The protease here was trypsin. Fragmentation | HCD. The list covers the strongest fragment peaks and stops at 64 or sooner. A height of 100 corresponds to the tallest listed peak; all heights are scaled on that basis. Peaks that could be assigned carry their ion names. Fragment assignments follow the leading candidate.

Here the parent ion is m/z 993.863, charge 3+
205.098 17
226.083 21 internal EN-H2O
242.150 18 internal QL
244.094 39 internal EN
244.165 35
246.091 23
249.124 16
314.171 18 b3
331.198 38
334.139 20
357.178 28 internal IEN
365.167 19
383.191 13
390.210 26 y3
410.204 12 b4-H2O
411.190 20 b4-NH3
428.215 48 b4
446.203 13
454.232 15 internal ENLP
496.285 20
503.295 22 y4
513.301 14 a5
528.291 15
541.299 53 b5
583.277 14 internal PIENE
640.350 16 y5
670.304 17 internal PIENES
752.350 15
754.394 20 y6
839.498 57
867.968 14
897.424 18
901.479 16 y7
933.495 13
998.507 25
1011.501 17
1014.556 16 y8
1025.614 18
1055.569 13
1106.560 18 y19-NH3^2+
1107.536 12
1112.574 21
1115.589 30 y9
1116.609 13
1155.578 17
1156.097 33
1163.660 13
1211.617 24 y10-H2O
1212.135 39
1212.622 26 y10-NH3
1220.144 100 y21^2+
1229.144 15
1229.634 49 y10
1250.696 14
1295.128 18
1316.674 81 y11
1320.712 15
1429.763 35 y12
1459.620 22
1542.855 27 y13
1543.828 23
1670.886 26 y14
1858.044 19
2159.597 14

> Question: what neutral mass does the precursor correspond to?
Take the m/z, subtract 1.00728, multiply what remains by 3, and you get 2978.567 Da.

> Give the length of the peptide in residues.
26 residues.

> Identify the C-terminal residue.
R = arginine.

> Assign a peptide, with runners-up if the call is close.
AIENLPIENESVQLISNTLFNHLTNR
Confidence in the match: 0.99

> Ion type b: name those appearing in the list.
b3, b4 and b5.